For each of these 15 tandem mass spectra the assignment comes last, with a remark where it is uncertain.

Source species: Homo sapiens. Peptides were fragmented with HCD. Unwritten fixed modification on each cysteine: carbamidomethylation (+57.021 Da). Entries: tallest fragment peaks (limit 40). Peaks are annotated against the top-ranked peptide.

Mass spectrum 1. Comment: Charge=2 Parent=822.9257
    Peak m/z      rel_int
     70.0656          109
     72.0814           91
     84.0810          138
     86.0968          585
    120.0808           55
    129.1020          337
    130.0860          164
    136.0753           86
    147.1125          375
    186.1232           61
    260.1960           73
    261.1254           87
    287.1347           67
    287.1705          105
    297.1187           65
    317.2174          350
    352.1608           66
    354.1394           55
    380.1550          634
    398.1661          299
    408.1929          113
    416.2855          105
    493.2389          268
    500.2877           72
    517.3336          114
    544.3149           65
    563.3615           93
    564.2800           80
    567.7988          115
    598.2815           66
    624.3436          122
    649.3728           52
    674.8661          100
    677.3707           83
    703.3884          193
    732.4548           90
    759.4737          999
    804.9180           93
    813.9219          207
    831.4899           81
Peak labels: imm(K-17) = 84.08 | imm(L/I) = 86.10 | y1-18 = 129.10 | y1-17 = 130.09 | y1 = 147.11 | internal KG = 186.12 | y2 = 260.20 | internal GAGT = 287.13 | b4 = 297.12 | y3 = 317.22 | b5-18 = 380.16 | b5 = 398.17 | b6-18 = 493.24 | y5 = 517.33 | y11^2 = 567.80 | b7 = 598.28 | y12^2 = 624.34 | y13^2 = 674.87 | parent-18^2 = 813.92 | y8 = 831.49
Hits:
1) [Gln->pyro-Glu]-QGAGTLSTDKGESLGIK 99%
Modifications: cyclisation to pyroglutamate on the N-terminus | Theoretical neutral mass: 1643.8366 Da | Organism: Homo sapiens | Residues whose order the peaks leave open: Q1-G4, T8-D9, K10-E12, S13-L14

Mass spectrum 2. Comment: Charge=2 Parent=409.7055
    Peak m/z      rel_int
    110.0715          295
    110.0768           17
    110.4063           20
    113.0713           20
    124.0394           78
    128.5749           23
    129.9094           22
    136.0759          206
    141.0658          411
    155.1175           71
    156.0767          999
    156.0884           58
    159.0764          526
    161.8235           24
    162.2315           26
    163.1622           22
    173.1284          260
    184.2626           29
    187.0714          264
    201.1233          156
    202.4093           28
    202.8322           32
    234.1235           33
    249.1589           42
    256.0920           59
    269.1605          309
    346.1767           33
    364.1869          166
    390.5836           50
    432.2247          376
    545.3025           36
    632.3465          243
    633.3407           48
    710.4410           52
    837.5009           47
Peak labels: imm(H) = 110.07 | imm(Y) = 136.08 | y1 = 156.08 | a2 = 159.08 | internal SI-28 = 173.13 | b2 = 187.07 | internal SI = 201.12 | b3-18 = 256.09 | y2 = 269.16 | internal SIY-18 = 346.18 | internal SIY = 364.19 | y3 = 432.22 | y4 = 545.30 | y5 = 632.35
Hits:
1) GESIYLH 98%
Modifications: none | Theoretical neutral mass: 817.3970 Da | Organism: Homo sapiens | Residues whose order the peaks leave open: G1-E2

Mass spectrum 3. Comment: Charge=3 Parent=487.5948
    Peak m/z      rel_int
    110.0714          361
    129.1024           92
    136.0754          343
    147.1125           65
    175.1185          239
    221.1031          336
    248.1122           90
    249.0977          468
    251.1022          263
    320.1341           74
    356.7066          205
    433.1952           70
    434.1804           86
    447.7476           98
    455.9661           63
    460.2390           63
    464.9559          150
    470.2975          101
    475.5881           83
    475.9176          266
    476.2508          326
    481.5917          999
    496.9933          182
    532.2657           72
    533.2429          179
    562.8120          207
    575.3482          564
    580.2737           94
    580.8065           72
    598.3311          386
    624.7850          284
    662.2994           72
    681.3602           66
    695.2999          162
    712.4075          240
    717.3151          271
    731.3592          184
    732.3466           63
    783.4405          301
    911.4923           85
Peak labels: imm(H) = 110.07 | y1 = 175.12 | b2-18 = 248.11 | b2-17 = 249.10 | b3-17 = 320.13 | y6^2 = 356.71 | b4-18 = 433.20 | b4-17 = 434.18 | y8-17^2 = 447.75 | parent-18^3 = 481.59 | b5-18 = 532.27 | b5-17 = 533.24 | y10^2 = 562.81 | y5 = 575.35 | y11^2 = 598.33 | y6 = 712.41 | b7-18 = 731.36 | b7-17 = 732.35 | y7 = 783.44 | y8 = 911.49
Hits:
1) QHANVQAHSSLIR 99%
Modifications: none | Theoretical neutral mass: 1459.7644 Da | Organism: Homo sapiens | Residues whose order the peaks leave open: Q1-H2, N4-V5, S9-I12

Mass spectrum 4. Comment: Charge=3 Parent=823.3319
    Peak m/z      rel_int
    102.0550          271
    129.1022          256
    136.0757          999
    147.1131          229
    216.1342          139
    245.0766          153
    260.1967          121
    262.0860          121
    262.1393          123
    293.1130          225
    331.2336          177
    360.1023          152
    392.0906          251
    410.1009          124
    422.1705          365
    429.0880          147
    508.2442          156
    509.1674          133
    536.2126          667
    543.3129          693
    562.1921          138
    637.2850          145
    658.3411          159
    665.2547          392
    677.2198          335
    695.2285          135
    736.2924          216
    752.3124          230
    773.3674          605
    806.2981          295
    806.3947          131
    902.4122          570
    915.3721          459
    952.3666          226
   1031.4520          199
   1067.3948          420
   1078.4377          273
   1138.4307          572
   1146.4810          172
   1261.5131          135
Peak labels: imm(E) = 102.06 | y1-18 = 129.10 | imm(Y) = 136.08 | y1 = 147.11 | b2 = 216.13 | internal ED = 245.08 | y2 = 260.20 | internal YE = 293.11 | y3 = 331.23 | internal EDD = 360.10 | b4 = 508.24 | y5 = 543.31 | b5 = 637.29 | y6 = 658.34 | b6 = 752.31 | y7 = 773.37 | y8 = 902.41 | b7 = 915.37 | y9 = 1031.45 | b8 = 1078.44 | y10 = 1146.48 | y11 = 1261.51
Hits:
1) SKYEEDYYEDDEEDDPDALK 99%
Modifications: none | Theoretical neutral mass: 2466.9711 Da | Organism: Homo sapiens | Residues whose order the peaks leave open: S1-K2, Y3-E4, P16-D17

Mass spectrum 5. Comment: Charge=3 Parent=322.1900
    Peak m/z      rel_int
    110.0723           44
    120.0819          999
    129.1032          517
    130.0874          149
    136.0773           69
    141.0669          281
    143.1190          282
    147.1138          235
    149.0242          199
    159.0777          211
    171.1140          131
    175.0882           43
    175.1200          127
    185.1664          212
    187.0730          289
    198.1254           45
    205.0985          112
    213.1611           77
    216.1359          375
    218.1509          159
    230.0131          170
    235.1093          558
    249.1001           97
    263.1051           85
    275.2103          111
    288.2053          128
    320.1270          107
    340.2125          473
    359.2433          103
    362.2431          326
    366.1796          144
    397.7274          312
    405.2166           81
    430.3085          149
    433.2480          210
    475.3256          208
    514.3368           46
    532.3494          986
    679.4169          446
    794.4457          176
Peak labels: imm(F) = 120.08 | y1-18 = 129.10 | y1-17 = 130.09 | a2 = 143.12 | y1 = 147.11 | internal AD-28 = 159.08 | b2 = 171.11 | internal AD = 187.07 | internal SK-18 = 198.13 | internal FG = 205.10 | internal SK = 216.14 | internal DF-28 = 235.11 | internal DF = 263.11 | y2 = 275.21 | internal DFG = 320.13 | y6^2 = 340.21 | y3 = 362.24 | y7^2 = 397.73 | internal FGLS = 405.22 | y8^2 = 433.25 | y4 = 475.33 | y5-18 = 514.34 | y5 = 532.35 | y6 = 679.42 | y7 = 794.45
Hits:
1) VADFGLSKK 99%
Modifications: none | Theoretical neutral mass: 963.5389 Da | Residues whose order the peaks leave open: none

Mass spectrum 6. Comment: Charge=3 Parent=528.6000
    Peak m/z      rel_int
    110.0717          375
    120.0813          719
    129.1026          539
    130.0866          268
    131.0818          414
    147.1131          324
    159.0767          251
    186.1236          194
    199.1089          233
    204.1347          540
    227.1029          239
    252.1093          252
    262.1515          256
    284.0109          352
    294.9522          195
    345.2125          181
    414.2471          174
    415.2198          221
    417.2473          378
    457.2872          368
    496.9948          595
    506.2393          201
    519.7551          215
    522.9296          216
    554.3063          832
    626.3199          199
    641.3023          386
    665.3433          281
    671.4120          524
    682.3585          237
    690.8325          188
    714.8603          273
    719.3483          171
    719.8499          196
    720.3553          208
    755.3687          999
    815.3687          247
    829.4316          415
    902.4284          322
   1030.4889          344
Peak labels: imm(H) = 110.07 | imm(F) = 120.08 | y1-18 = 129.10 | y1-17 = 130.09 | y1 = 147.11 | y2-18 = 186.12 | internal PE-28 = 199.11 | y2 = 204.13 | internal PE = 227.10 | internal HN = 252.11 | b4 = 414.25 | y7^2 = 415.22 | y4 = 417.25 | y9-17^2 = 519.76 | parent-17^3 = 522.93 | y5 = 554.31 | b6 = 626.32 | b11^2 = 641.30 | y6-17 = 665.34 | y6 = 682.36 | b12^2 = 690.83 | b13^2 = 719.35 | b13^2 isotope = 719.85 | b13^2 2nd isotope = 720.36 | b7 = 755.37 | y7 = 829.43 | b8 = 902.43 | b9 = 1030.49
Hits:
1) GSLRDPEFQHNVGK 90%
Modifications: none | Theoretical neutral mass: 1582.7852 Da | Organism: Homo sapiens | Residues whose order the peaks leave open: G1-R4, D5-P6

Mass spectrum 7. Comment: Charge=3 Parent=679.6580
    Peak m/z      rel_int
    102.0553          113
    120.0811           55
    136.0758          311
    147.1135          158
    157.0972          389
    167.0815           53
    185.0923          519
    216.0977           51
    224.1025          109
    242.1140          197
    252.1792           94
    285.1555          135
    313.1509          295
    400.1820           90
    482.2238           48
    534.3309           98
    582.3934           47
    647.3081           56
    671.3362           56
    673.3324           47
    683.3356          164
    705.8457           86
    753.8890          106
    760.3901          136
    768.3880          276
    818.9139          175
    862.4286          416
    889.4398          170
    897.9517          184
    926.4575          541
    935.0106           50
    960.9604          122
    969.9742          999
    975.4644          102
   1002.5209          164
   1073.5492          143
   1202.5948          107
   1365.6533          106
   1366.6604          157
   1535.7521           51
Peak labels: imm(E) = 102.06 | imm(Y) = 136.08 | y1 = 147.11 | a2 = 157.10 | b2-18 = 167.08 | b2 = 185.09 | internal SGA = 216.10 | b3-18 = 224.10 | b3 = 242.11 | a4 = 285.16 | b4 = 313.15 | b5 = 400.18 | y5 = 647.31 | b8 = 671.34 | parent-18^3 = 673.33 | y11^2 = 683.34 | y6 = 760.39 | y13^2 = 768.39 | y14^2 = 818.91 | y15^2 = 862.43 | y7 = 889.44 | y16^2 = 897.95 | y17^2 = 926.46 | y18-18^2 = 960.96 | y18^2 = 969.97 | y8 = 1002.52 | y9 = 1073.55 | y10 = 1202.59 | y11 = 1365.65 | y11 isotope = 1366.66 | y13 = 1535.75
Hits:
1) PSGASTGIYEALELRDNDK at M+1 90%
Modifications: none | Theoretical neutral mass: 2034.9858 Da | Organism: Homo sapiens | Residues whose order the peaks leave open: G7-I8, R15-D18

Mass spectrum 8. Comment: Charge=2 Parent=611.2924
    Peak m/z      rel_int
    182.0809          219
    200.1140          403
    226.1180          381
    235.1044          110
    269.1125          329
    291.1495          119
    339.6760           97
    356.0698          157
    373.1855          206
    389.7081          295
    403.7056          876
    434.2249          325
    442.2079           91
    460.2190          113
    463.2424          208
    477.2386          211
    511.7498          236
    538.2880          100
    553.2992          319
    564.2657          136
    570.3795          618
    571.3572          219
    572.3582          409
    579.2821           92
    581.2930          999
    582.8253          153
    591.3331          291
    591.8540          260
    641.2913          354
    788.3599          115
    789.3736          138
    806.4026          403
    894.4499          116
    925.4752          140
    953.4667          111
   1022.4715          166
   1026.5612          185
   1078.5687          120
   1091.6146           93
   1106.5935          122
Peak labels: y1 = 182.08 | b1 = 200.11 | internal PQ = 226.12 | y2 = 269.11 | b4^2 = 291.15 | b5^2 = 339.68 | internal FPQ = 373.19 | b6^2 = 403.71 | b3 = 434.22 | internal PQFS = 460.22 | b7^2 = 477.24 | a4 = 553.30 | b4-17 = 564.27 | b4 = 581.29 | y5 = 641.29 | y6 = 788.36 | b6-17 = 789.37 | b6 = 806.40 | a7 = 925.48 | b7 = 953.47 | y8 = 1022.47
Hits:
1) [Carbamyl]-RPHFPQFSY 99%
Modifications: carbamylation on the N-terminus | Theoretical neutral mass: 1220.5727 Da | Residues whose order the peaks leave open: P2-H3

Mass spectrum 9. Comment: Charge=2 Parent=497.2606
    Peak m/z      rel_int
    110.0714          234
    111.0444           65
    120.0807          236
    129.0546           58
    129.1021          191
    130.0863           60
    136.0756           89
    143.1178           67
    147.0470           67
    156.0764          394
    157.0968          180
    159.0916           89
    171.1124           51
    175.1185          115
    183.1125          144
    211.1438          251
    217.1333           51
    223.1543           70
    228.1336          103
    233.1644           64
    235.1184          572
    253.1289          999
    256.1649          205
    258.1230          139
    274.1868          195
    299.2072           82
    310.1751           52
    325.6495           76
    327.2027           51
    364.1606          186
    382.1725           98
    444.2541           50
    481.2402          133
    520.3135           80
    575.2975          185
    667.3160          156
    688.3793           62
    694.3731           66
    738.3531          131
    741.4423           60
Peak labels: imm(H) = 110.07 | a2 = 129.10 | internal VA-28 = 143.12 | y1 = 156.08 | b2 = 157.10 | imm(W) = 159.09 | internal VA = 171.11 | internal GVA = 228.13 | y2-18 = 235.12 | y2 = 253.13 | b3 = 256.16 | internal AW = 258.12 | a4 = 299.21 | b4 = 327.20 | y3-18 = 364.16 | y3 = 382.17 | y4 = 481.24 | y5 = 667.32 | y6 = 738.35
Hits:
1) VGVAWVEPH 99%
Modifications: none | Theoretical neutral mass: 992.5080 Da | Organism: Homo sapiens | Residues whose order the peaks leave open: V1-G2

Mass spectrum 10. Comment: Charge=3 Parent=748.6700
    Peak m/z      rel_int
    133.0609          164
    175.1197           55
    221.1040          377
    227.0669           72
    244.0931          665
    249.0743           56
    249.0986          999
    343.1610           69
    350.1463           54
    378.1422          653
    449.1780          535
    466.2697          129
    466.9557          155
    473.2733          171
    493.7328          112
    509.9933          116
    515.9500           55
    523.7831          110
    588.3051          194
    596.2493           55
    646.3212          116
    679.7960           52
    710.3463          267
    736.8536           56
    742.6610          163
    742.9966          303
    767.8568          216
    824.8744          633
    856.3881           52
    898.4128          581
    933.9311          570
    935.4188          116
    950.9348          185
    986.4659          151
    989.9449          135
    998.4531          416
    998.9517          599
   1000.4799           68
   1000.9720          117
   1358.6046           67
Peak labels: y1 = 175.12 | a2 = 221.10 | b2 = 249.10 | a3 = 350.15 | b3 = 378.14 | b4 = 449.18 | y8^2 = 466.27 | y9^2 = 523.78 | y10^2 = 588.31 | b5 = 596.25 | y12^2 = 710.35 | parent-18^3 = 742.66 | parent-17^3 = 743.00 | y13^2 = 767.86 | y14^2 = 824.87 | y15^2 = 898.41 | y16^2 = 933.93 | y17-17^2 = 989.94 | y17^2 = 998.45 | y17^2 isotope = 998.95
Hits:
1) [Gln->pyro-Glu]-QHEAFNDEDEDRLSEISAR 99%
Modifications: cyclisation to pyroglutamate on the N-terminus | Theoretical neutral mass: 2242.9727 Da | Organism: Homo sapiens | Residues whose order the peaks leave open: Q1-H2, E8-D9, R12-A18

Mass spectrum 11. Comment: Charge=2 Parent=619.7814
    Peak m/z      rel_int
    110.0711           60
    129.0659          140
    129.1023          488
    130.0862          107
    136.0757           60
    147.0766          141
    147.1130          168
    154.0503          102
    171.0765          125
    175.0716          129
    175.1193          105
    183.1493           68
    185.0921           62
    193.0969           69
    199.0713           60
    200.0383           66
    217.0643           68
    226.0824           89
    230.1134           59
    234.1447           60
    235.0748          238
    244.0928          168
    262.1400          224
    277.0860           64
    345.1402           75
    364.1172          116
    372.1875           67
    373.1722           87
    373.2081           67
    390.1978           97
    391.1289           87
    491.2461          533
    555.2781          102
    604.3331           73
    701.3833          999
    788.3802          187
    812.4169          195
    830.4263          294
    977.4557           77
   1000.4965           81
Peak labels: y1-18 = 129.10 | y1-17 = 130.09 | a2 = 147.08 | y1 = 147.11 | b2 = 175.07 | internal SM[Oxidation]-18 = 217.06 | internal TQ = 230.11 | internal SM[Oxidation] = 235.07 | b3-18 = 244.09 | y2 = 262.14 | internal M[Oxidation]E = 277.09 | b4-64 = 345.14 | internal SM[Oxidation]E = 364.12 | y3-18 = 372.19 | y3-17 = 373.17 | y3 = 390.20 | b4-18 = 391.13 | y4 = 491.25 | internal PITQD = 555.28 | y5 = 604.33 | y6 = 701.38 | y7-18 = 812.42 | y7 = 830.43 | y8 = 977.46 | y9-64 = 1000.50
Hits:
1) SSSM[Oxidation]EPITQDK 99%
Modifications: oxidation on M4 | Theoretical neutral mass: 1237.5496 Da | Organism: Homo sapiens | Residues whose order the peaks leave open: none

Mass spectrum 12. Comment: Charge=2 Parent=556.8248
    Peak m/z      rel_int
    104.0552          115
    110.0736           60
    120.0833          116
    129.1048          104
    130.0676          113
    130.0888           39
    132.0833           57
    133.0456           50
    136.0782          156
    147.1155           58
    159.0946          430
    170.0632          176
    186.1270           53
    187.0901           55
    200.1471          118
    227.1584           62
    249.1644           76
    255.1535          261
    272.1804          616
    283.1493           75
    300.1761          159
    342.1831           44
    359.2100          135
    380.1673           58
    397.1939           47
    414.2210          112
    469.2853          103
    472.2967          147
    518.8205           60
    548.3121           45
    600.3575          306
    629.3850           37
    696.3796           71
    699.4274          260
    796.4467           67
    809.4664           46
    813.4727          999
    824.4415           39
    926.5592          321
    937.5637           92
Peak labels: y1-17 = 130.09 | y1 = 147.12 | imm(W) = 159.09 | a2 = 272.18 | b2 = 300.18 | b3-17 = 397.19 | b3 = 414.22 | parent-17^2 = 548.31 | y6 = 699.43 | y7-17 = 796.45 | y7 = 813.47 | y8 = 926.56
Hits:
1) WLNVKLN[Deamidated]PK 65%
2) WLN[Deamidated]VKLNPK 20%
Too few site-determining ions to place the modification firmly.

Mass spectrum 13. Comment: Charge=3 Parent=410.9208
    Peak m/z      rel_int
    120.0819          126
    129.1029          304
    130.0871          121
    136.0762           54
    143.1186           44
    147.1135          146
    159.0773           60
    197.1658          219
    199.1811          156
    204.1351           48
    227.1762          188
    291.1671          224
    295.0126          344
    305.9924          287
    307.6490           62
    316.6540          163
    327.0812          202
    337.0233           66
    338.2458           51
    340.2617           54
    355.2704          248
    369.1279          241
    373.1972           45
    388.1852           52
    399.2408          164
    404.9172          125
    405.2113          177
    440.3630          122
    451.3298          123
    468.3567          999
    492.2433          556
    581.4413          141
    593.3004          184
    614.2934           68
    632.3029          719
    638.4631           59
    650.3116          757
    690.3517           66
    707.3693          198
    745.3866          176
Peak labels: y1-18 = 129.10 | y1-17 = 130.09 | y1 = 147.11 | internal GT = 159.08 | internal LL-28 = 199.18 | y2 = 204.14 | internal LL = 227.18 | y3 = 291.17 | y7-18^2 = 316.65 | b3-17 = 338.25 | internal LLL = 340.26 | b3 = 355.27 | y8-18^2 = 373.20 | y4-17 = 388.19 | parent-18^3 = 404.92 | y4 = 405.21 | a4 = 440.36 | b4-17 = 451.33 | b4 = 468.36 | y5 = 492.24 | b5 = 581.44 | y7-18 = 632.30 | b6 = 638.46 | y7 = 650.31 | y8-18 = 745.39
Hits:
1) KLLLLGTSNSGK 99%
Modifications: none | Theoretical neutral mass: 1229.7343 Da | Organism: Homo sapiens | Residues whose order the peaks leave open: K1-L3

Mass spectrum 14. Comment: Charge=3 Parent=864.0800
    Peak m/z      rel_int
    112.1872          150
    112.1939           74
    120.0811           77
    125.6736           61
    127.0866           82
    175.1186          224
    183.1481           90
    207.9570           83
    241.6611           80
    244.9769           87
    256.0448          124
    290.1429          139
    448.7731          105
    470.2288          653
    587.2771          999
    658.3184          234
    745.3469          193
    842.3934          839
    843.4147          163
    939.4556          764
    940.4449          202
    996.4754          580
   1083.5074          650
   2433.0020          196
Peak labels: imm(F) = 120.08 | y1 = 175.12 | y2 = 290.14 | y9^2 = 470.23 | y5 = 587.28 | y6 = 658.32 | y7 = 745.35 | y8 = 842.39 | y9 = 939.46 | y10 = 996.48 | y11 = 1083.51
Hits:
1) KNVMSAFGLTDDQVSGPPSAPAEDR at M+1 90%
Modifications: none | Theoretical neutral mass: 2588.2177 Da | Organism: Homo sapiens | Residues whose order the peaks leave open: K1-V14, P21-E23

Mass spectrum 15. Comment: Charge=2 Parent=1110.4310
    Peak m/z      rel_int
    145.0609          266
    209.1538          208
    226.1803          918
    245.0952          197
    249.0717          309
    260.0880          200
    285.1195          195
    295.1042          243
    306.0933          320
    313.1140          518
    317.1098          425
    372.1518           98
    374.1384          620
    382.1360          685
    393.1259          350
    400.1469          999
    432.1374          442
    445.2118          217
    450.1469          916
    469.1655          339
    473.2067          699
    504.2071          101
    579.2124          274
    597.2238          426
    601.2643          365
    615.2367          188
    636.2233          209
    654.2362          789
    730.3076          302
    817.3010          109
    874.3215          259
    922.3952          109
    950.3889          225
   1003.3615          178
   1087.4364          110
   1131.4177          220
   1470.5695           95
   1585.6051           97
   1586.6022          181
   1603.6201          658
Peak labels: internal GS = 145.06 | y2 = 249.07 | internal SGD = 260.09 | y3 = 306.09 | b4-18 = 313.11 | internal GSGD = 317.11 | y4 = 393.13 | b5-18 = 400.15 | y5-18 = 432.14 | y5 = 450.15 | b7-18 = 615.24 | y7-18 = 636.22 | y7 = 654.24 | b8 = 730.31 | y8 = 817.30 | y9 = 874.32 | y10 = 1003.36 | y11 = 1131.42
Hits:
1) Q[Deamidated]GSGSSQPMEVQEGYGFGSGDD 45%
2) QGSGSSQ[Deamidated]PMEVQEGYGFGSGDD 40%
Too few site-determining ions to place the modification firmly.
Organism: Homo sapiens